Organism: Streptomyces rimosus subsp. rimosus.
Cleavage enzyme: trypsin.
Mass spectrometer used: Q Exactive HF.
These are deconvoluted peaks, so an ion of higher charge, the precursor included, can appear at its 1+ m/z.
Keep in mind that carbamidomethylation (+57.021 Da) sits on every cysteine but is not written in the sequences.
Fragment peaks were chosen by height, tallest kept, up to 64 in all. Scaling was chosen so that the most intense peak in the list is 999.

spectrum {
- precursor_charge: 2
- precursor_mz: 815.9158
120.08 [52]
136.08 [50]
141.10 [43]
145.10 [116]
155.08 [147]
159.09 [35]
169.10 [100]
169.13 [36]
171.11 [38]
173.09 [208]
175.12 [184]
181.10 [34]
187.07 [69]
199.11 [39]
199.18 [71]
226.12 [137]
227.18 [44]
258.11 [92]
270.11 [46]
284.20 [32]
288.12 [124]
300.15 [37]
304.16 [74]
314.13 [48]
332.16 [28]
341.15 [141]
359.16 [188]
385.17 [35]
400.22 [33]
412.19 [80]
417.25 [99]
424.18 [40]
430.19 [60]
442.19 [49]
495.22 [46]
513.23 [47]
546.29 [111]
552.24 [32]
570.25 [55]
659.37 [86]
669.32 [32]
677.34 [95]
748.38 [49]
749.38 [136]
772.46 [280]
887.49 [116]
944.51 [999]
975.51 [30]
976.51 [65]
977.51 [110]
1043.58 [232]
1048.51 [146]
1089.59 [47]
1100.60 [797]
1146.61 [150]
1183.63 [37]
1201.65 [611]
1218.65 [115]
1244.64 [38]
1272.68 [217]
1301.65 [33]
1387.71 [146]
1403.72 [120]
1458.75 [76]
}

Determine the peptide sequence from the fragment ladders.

Charge 2+ and m/z 815.9158 put the neutral mass of the precursor at 1629.817 Da.

y ladder from the C-terminus, baseline water + proton = 19.018:
y1 175.12: +156.10 = R
y2 304.16: +129.04 = E
y3 417.25: +113.09 = L/I
y4 546.29: +129.04 = E
y5 659.37: +113.08 = L/I
y6 772.46: +113.09 = L/I
y7 887.49: +115.03 = D
y8 944.51: +57.02 = G
y9 1043.58: +99.07 = V
y10 1100.60: +57.02 = G
y11 1201.65: +101.05 = T
y12 1272.68: +71.03 = A
y13 1387.71: +115.03 = D
y14 1458.75: +71.04 = A
How far from the last y ion to MH+? 172.07 = maybe A + T; order not shown

The b series is read from the N-terminus and starts from a proton (1.007):
b2 173.09: +172.08 = maybe A + T; order not shown
b 359.16: +186.07 = maybe W, or A + D, or E + G; order not shown
b 430.19: +71.03 = A

What the steps support is <172.08>ADATGVGDLLELER; they leave the rest open. L stands for leucine or isoleucine, which have the same mass.

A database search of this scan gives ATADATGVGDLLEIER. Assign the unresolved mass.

172.08: AT, 172.085 by calculation
Calculated mass 1629.821 Da; observed 1629.817 Da.

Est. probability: 99%
Fragment ions:
a2+ 145.10
b2-H2O+ 155.08
b2+ 173.09
y1+ 175.12
int(AD) 187.07
int(LL-CO) 199.18
b3-H2O+ 226.12
int(LL) 227.18
int(ADA) 258.11
int(TAD-H2O) 270.11
int(TAD) 288.12
y2+ 304.16
b4-H2O+ 341.15
b4+ 359.16
y3-NH3+ 400.22
b5-H2O+ 412.19
y3+ 417.25
b5+ 430.19
b6-H2O+ 513.23
y4+ 546.29
b7-H2O+ 570.25
y5+ 659.37
b8-H2O+ 669.32
y6+ 772.46
y7+ 887.49
y8+ 944.51
y9+ 1043.58
y10+ 1100.60
y11-H2O+ 1183.63
y11+ 1201.65
y12+ 1272.68
y13+ 1387.71
y14+ 1458.75